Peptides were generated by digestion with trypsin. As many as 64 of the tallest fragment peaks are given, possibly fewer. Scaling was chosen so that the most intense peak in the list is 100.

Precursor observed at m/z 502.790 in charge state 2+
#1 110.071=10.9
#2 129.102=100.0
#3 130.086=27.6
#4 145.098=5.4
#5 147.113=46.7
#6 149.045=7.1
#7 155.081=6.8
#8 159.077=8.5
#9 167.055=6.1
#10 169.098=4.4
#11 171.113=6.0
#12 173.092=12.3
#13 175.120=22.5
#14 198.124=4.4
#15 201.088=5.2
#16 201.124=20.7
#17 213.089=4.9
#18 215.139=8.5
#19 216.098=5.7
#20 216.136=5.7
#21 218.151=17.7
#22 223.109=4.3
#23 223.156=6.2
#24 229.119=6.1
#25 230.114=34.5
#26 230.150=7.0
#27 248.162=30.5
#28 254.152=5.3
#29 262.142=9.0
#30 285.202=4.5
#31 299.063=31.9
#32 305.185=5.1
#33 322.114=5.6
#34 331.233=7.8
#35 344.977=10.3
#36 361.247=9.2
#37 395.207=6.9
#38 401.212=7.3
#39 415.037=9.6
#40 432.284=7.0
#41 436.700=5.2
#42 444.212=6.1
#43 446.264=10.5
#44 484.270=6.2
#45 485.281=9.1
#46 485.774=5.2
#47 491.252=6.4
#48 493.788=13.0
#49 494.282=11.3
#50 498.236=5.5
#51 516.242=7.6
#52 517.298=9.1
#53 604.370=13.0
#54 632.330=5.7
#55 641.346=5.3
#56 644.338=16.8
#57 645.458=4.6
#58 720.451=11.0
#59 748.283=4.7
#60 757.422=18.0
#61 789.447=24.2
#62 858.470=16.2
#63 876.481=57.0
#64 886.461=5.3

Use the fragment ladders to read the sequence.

The precursor has m/z 502.790 and charge 2+, which gives a neutral mass of 1003.565 Da.

y series | from C-terminus | start H2O + H+ (19.018):
y1 147.113: +128.095 = K
y2 248.162: +101.049 = T
y3 361.247: +113.085 = L/I
y4 432.284: +71.037 = A
y6 604.370: +172.086 = a gap that could be A + T
y8 789.447: +185.077 = a gap that could be A + N, or G + Q
y9 876.481: +87.034 = S
Last y -> MH+ (whole peptide): 128.09 = K

Reading the b ions from the N-terminus, with a proton (1.007) as the start:
b2 216.136: +215.129 = a gap that could be K + S
b4 401.212: +185.076 = a gap that could be A + N, or G + Q
b? 644.338: +243.126 = a gap that could be D + K, or R + S
b? 757.422: +113.084 = L/I
b? 858.470: +101.048 = T
What is left from the last b ion to MH+ less water: 128.09 = K

Combined: KS<185.076><172.086>ALTK. These steps give only the mass of each gap. Each L may be isoleucine.

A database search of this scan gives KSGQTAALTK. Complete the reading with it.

GQ accounts for the 185.076 gap (calc. 185.080).
TA accounts for the 172.086 gap (calc. 172.085).
Its calculated mass is 1003.566 Da, and the precursor gives 1003.565.

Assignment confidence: 0.99
Peaks accounted for: 129.10: y1-H2O, 130.09: y1-NH3, 147.11: y1, 198.12: b2-H2O, 216.14: b2, 230.15: y2-H2O, 248.16: y2, 361.25: y3, 401.21: b4, 432.28: y4, 493.79: p-H2O^2, 494.28: p-NH3^2, 604.37: y6, 644.34: b7, 757.42: b8, 789.45: y8, 858.47: b9, 876.48: y9